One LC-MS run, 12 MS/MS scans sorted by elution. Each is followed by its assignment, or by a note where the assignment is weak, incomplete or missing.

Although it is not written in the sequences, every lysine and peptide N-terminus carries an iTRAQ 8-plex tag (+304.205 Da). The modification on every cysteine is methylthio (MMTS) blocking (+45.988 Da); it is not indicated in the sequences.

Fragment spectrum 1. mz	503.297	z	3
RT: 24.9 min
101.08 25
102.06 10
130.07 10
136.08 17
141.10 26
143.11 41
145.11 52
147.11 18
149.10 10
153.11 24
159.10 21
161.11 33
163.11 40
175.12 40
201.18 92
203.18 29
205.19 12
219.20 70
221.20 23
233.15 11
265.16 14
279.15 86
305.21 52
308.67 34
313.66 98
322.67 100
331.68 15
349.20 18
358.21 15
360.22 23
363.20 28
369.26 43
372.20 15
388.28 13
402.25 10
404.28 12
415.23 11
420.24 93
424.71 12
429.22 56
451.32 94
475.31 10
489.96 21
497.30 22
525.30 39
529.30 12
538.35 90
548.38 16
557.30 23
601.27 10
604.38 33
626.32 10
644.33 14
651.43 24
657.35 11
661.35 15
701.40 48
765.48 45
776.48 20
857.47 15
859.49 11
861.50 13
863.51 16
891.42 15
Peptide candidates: {"DHSVNLSK": "99%"}
Elemental formula: C51[13C]14H110N18[15N]2O20; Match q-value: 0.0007
Fragment ions: b2^2+ at 279.15; whole tag at 305.21; b3-H2O^2+ at 313.66; b3^2+ at 322.67; b4^2+ at 372.20; b1 at 420.24; b5^2+ at 429.22; y1 at 451.32; a2 at 529.30; y2 at 538.35; b2 at 557.30; b3-H2O at 626.32; b3 at 644.33; y3 at 651.43; y4 at 765.48

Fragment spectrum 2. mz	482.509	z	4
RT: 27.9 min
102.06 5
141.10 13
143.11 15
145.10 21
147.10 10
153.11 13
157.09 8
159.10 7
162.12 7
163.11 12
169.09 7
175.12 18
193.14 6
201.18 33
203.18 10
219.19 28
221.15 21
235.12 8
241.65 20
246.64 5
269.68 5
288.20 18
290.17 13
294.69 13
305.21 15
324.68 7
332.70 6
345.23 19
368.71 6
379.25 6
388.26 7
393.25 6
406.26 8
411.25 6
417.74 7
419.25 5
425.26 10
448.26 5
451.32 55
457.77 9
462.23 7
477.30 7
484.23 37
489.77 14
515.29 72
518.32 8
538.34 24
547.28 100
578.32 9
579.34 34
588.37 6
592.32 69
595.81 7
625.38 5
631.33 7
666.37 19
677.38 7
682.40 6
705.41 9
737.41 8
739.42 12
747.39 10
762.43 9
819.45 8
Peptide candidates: {"RGM(ox)AIEDPASPHGIR": "99%"}
Elemental formula: C74[13C]7H135N26[15N]O25S; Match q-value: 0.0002
Fragment ions: y1 at 175.12; y4^2+ at 241.65; y5^2+ at 290.17; whole tag at 305.21; y6-H2O^2+ at 324.68; y3 at 345.23; b4^2+ at 368.71; y8^2+ at 417.74; b6^2+ at 489.77; b7^2+ at 547.28; y5 at 579.34; b8^2+ at 595.81; b9^2+ at 631.33; y6 at 666.37; y7 at 737.41

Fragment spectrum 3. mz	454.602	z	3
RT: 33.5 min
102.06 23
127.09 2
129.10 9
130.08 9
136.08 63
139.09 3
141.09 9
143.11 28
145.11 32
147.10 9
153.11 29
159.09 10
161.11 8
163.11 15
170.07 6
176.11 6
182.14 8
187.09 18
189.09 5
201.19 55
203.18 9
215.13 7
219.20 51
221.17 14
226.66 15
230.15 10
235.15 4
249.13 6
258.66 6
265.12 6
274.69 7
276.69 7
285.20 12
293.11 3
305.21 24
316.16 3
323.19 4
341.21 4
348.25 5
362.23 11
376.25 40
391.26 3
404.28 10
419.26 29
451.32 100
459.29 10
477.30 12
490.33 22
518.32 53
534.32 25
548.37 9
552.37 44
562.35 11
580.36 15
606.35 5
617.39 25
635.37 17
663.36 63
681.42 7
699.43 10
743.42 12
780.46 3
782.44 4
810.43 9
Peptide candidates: {"ATGEFTK": "99%"}
Elemental formula: C47[13C]14H100N14[15N]2O18; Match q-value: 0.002
Fragment ions: y2^2+ at 276.69; whole tag at 305.21; a1 at 348.25; b1 at 376.25; y1 at 451.32; b2-H2O at 459.29; b2 at 477.30; b3 at 534.32; y2 at 552.37; a4 at 635.37; b4 at 663.36; y3-H2O at 681.42; y3 at 699.43; b5 at 810.43

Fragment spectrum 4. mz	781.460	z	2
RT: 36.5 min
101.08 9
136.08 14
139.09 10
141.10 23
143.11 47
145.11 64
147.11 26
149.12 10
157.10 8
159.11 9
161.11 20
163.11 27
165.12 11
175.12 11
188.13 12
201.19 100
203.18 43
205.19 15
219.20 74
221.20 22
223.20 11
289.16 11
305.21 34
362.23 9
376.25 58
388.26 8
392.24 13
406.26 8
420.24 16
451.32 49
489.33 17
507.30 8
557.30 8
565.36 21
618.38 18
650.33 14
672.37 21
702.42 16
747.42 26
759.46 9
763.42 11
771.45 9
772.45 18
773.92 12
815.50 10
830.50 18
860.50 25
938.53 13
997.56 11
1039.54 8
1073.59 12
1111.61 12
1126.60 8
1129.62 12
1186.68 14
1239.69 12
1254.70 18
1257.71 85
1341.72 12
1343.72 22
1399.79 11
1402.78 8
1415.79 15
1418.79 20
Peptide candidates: {"AIEEIHNK": "50%", "AIEELHNK": "50%"}
Fragment ions (top candidate): whole tag at 305.21; b1 at 376.25; y1 at 451.32; b2 at 489.33; y2 at 565.36; b3 at 618.38; y3 at 702.42; b4 at 747.42; parent-H2O^2+ at 772.45; y4 at 815.50; b5 at 860.50; b6 at 997.56; y6 at 1073.59; b7 at 1111.61; y7 at 1186.68

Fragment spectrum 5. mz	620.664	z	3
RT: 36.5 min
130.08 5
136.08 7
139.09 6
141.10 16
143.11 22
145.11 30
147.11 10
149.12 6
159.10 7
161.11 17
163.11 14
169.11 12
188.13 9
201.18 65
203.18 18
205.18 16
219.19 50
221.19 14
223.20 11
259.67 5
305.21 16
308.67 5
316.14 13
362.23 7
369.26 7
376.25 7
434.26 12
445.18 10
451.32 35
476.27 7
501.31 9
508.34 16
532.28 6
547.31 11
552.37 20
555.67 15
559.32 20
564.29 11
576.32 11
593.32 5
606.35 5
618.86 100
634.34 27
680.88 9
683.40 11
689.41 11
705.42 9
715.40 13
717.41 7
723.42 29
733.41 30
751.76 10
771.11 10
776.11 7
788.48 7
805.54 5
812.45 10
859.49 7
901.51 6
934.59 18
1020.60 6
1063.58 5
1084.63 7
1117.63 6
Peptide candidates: {"GNASVPAM(ox)EMTK": "99%"}
Elemental formula: C64[13C]14H134N20[15N]2O25S2; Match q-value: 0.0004
Fragment ions: whole tag at 305.21; b1 at 362.23; int PAM(ox)E at 445.18; y1 at 451.32; b2 at 476.27; b3 at 547.31; y2 at 552.37; y7^2+ at 564.29; a4 at 606.35; b4 at 634.34; y3 at 683.40; a5 at 705.42; b5-H2O at 715.40; b5 at 733.41; y4 at 812.45; b7 at 901.51; y7-CH4SO at 1063.58

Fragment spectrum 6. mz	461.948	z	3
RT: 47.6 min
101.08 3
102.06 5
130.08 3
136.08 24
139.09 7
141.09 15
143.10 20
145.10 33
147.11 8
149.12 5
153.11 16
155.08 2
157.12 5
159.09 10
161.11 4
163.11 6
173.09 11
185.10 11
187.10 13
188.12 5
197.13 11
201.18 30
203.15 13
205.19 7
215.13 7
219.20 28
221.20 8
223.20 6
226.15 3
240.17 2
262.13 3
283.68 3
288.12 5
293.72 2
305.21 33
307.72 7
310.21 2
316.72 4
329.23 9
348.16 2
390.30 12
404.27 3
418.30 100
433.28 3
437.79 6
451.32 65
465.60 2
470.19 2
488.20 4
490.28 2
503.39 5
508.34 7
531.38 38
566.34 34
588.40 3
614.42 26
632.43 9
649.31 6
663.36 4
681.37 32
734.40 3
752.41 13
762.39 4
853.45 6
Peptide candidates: {"ILTADDK": "95%"}
Elemental formula: C47[13C]14H106N14[15N]2O19; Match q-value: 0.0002
Fragment ions: int TA at 173.09; y2^2+ at 283.68; int TAD at 288.12; whole tag at 305.21; a1 at 390.30; b1 at 418.30; y1 at 451.32; b2 at 531.38; y2 at 566.34; b3-H2O at 614.42; b3 at 632.43; y3-H2O at 663.36; y3 at 681.37; y4-H2O at 734.40; y4 at 752.41; y5 at 853.45

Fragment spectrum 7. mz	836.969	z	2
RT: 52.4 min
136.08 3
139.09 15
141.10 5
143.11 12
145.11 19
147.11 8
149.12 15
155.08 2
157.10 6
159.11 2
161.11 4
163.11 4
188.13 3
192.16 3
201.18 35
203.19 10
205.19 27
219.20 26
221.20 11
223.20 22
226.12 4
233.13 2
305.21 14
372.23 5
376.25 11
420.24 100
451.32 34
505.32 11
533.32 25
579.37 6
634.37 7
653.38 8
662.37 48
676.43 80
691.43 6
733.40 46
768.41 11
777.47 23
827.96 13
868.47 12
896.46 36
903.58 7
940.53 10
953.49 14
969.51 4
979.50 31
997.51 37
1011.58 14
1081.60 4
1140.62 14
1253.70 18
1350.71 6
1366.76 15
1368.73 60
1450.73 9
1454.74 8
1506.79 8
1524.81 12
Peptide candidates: {"DIEAYTPGAK": "99%"}
Elemental formula: C61[13C]14H121N17[15N]2O23; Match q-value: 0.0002
Fragment ions: whole tag at 305.21; b1 at 420.24; y1 at 451.32; b2 at 533.32; y3 at 579.37; a3 at 634.37; b3 at 662.37; y4 at 676.43; b4 at 733.40; y5 at 777.47; parent-H2O^2+ at 827.96; a5 at 868.47; b5 at 896.46; y6 at 940.53; a6 at 969.51; b6-H2O at 979.50; b6 at 997.51; y7 at 1011.58; y8 at 1140.62; y9 at 1253.70

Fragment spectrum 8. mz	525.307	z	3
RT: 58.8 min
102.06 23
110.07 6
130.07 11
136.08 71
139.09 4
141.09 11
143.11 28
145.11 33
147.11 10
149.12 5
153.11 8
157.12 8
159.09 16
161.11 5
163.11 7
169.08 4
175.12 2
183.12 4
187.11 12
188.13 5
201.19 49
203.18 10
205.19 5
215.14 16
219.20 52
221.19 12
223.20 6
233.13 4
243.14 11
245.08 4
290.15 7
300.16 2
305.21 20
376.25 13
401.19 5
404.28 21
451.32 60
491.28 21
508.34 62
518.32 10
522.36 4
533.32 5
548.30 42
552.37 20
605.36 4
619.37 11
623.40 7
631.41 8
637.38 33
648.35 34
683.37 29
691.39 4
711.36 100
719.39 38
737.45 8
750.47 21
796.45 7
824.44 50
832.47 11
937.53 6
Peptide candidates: {"ADGYILEGK": "99%"}
Elemental formula: C57[13C]14H116N16[15N]2O21; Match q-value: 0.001
Fragment ions: Imm-Y at 136.08; int LE-CO at 215.14; int LE at 243.14; int LEG at 300.16; whole tag at 305.21; b1 at 376.25; y1 at 451.32; b2 at 491.28; y2 at 508.34; b3 at 548.30; y3-H2O at 619.37; y3 at 637.38; a4 at 683.37; b4 at 711.36; y4 at 750.47; a5 at 796.45; b5 at 824.44; b6 at 937.53

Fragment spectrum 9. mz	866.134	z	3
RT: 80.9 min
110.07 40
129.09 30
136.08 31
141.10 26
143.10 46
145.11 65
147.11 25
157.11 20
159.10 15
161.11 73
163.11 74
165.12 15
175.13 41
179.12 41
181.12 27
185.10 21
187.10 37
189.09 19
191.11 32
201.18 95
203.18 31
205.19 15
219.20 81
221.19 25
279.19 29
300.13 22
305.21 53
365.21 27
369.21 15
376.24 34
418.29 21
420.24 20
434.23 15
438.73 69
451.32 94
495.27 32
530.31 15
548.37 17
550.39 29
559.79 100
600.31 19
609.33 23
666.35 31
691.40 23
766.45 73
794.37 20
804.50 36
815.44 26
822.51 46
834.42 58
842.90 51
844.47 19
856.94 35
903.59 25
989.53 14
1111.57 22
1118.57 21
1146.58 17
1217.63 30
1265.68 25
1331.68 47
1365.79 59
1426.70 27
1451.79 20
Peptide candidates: {"GTHFEIEVNPSDTVSEVK": "90%"}
Elemental formula: C100[13C]14H182N28[15N]2O38; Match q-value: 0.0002
Fragment ions: Imm-H at 110.07; whole tag at 305.21; b4-H2O^2+ at 365.21; b5^2+ at 438.73; y1 at 451.32; b6^2+ at 495.27; y2 at 550.39; b7^2+ at 559.79; b8-H2O^2+ at 600.31; b8^2+ at 609.33; b9^2+ at 666.35; y4 at 766.45; b6 at 989.53; b7 at 1118.57; b8 at 1217.63; y9 at 1265.68; b9 at 1331.68

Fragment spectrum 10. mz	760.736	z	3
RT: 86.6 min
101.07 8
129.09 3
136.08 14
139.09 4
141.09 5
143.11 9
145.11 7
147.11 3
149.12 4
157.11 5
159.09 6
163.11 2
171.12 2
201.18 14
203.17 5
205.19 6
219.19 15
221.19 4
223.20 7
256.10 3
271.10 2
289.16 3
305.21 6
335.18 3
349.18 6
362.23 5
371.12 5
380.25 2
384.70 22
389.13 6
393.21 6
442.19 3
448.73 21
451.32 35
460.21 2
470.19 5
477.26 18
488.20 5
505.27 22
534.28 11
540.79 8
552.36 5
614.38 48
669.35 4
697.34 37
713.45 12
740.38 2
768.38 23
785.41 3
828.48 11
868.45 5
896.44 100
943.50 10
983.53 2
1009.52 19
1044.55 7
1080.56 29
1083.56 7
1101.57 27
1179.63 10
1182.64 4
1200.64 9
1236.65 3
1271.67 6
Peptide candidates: {"GLGYAFMRHIECTK": "90%"}
Elemental formula: C87[13C]14H162N26[15N]2O25S3; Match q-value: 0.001
Fragment ions: Imm-Y at 136.08; whole tag at 305.21; b1 at 362.23; y1 at 451.32; y6^2+ at 540.79; y2 at 552.36; b9^2+ at 669.35; y5 at 943.50; b7 at 1044.55; y6 at 1080.56; b8-H2O at 1182.64; b8 at 1200.64; y7 at 1236.65

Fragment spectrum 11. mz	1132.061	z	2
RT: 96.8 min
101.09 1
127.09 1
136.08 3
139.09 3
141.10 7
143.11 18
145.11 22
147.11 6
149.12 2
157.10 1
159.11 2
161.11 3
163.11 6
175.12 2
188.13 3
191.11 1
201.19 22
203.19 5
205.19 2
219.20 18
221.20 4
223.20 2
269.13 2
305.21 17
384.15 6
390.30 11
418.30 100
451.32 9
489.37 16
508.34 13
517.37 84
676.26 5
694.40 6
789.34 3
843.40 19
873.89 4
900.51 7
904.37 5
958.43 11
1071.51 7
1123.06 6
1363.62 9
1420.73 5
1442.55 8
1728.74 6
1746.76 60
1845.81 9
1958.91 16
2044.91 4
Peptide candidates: {"LVPGNDYEIDCGEGK": "99%"}
Elemental formula: C83[13C]14H155N23[15N]2O32S2; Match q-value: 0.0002
Fragment ions: Imm-Y at 136.08; int PGN at 269.13; whole tag at 305.21; int PGND at 384.15; a1 at 390.30; b1 at 418.30; y1 at 451.32; a2 at 489.37; y2 at 508.34; b2 at 517.37; int PGNDYE at 676.26; y4 at 694.40; y5 at 843.40; y13^2+ at 873.89; b6 at 900.51; y6 at 958.43; y7 at 1071.51; parent-H2O^2+ at 1123.06; y9 at 1363.62; b10 at 1420.73; y13 at 1746.76

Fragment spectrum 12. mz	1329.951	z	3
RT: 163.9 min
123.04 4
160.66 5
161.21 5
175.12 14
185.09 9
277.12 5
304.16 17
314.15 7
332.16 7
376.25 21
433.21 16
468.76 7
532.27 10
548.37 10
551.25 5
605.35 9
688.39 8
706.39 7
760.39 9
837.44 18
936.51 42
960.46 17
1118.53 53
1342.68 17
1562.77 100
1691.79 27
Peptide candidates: {"ATGATMVSTFADM(ox)EGEETFEPSFLGTAEEVVEER": "90%"}
Elemental formula: C164[13C]7H263N40[15N]O64S2; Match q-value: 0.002
Fragment ions: y1 at 175.12; y2 at 304.16; int PSF at 332.16; b1 at 376.25; y3 at 433.21; y4 at 532.27; y10-NH3^2+ at 551.25; b4 at 605.35; b5-H2O at 688.39; b5 at 706.39; y6 at 760.39; b6 at 837.44; b7 at 936.51; y8 at 960.46; y10 at 1118.53; b11 at 1342.68; y14 at 1562.77; y15 at 1691.79

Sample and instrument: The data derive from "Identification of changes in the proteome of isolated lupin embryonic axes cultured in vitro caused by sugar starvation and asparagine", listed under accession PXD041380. Species in the dataset: Lupinus albus and Lupinus mutabilis. Axes ground in liquid nitrogen, Tris buffer extraction, TCA/acetone precipitation, FASP digestion, iTRAQ 8plex labelling, pooled, high-pH reversed-phase fractionation (25 fractions), LC-MS/MS on Q Exactive. Sample details: material: embryonic axes; time: 96 h in vitro culture; medium: Heller medium. The enzyme used for digestion was trypsin. Mass spectrometer: Q Exactive.